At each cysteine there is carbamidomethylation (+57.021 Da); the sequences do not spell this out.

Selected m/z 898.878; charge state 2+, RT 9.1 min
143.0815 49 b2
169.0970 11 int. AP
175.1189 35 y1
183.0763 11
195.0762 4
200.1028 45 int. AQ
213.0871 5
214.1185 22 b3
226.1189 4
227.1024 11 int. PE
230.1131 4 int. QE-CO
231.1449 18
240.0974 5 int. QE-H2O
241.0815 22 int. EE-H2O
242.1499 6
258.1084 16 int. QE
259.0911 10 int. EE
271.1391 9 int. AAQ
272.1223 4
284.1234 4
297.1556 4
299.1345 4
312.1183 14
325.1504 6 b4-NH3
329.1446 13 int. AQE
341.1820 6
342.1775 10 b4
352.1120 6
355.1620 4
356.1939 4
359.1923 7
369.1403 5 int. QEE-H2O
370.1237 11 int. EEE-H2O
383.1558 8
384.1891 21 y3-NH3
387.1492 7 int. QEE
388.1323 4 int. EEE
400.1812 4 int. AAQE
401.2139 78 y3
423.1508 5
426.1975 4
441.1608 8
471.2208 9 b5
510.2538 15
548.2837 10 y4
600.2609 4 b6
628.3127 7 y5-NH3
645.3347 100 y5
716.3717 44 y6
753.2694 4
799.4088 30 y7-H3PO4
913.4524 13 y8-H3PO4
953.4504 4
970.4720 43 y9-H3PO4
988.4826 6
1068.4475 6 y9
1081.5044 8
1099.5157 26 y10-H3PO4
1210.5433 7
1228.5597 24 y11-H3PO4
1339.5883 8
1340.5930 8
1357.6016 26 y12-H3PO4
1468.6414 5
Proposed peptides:
1. AAAQEEEGNT[Phospho]APFPER (almost certain)
Modifications: phosphorylation on T10; Elemental formula: C72H110N21O31P; Intensity explained: 79%; Cleavages seen: 11 of 15; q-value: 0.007

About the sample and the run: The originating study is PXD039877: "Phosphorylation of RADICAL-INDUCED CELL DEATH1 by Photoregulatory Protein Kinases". The sample is from Arabidopsis thaliana. In vitro kinase assay with GST-RCD1 and GST-PPKs; SDS-PAGE, in-gel trypsin digestion, TiO2 phosphopeptide enrichment. Sample conditions: material: recombinant GST-RCD1 protein; treatment: in vitro kinase assay with GST-PPK1; extract: TiO2 phosphopeptide enrichment. Enzymatic digestion was performed using trypsin. Acquired on Q Exactive HF with HCD.